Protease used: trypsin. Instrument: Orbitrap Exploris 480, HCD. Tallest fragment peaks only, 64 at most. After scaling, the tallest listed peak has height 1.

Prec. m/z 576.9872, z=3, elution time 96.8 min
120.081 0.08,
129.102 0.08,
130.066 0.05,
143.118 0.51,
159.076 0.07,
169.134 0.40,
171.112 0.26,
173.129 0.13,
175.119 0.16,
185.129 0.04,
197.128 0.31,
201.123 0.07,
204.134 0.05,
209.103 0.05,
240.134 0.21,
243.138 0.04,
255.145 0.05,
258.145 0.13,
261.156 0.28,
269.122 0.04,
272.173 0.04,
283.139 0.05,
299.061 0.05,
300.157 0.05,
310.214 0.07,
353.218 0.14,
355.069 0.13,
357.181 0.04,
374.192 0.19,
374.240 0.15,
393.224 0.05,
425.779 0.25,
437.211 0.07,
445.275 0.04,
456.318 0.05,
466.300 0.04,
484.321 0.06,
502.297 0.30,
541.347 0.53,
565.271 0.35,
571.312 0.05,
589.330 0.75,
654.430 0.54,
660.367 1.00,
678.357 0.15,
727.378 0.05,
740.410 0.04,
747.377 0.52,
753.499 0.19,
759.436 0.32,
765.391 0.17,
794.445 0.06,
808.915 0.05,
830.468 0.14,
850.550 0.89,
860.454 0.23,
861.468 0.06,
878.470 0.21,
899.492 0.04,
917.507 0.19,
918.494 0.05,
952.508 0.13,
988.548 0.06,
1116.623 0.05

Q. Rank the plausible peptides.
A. GLSLLEGAASAVASGALGGK 99%

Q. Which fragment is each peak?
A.
  204.134 y2 +GK
  261.156 y3 +G
  374.240 y4 +L
  445.275 y5 +A
  502.297 y6 +G
  589.330 y7 +S
  660.367 y8 +A
  759.436 y9 +V
  830.468 y10 +A
  917.507 y11 +S
  988.548 y12 +A
  171.112 b2 +GL
  258.145 b3 +S
  899.492 b10
  129.102 y1-H2O
  243.138 y6-NH3++
  240.134 b3-H2O
  353.218 b4-H2O
  466.300 b5-H2O
  794.445 b9-H2O
  952.508 b11-H2O
  143.118 a2
  571.312 precursor-NH3+++
  159.076 internal AS
  173.129 internal LS-CO
  185.129 internal AL
  201.123 internal LS
  300.157 internal LEG
Likely also present: HALDQLSIPVLGVLPR (3+), giving y1 175.119, b2 209.103, y2 272.173, b4 437.211, y4 484.321, y5 541.347, b5 565.271, y6 654.430, b6 678.357, y7 753.499, b7 765.391, y8 850.550, b8 878.470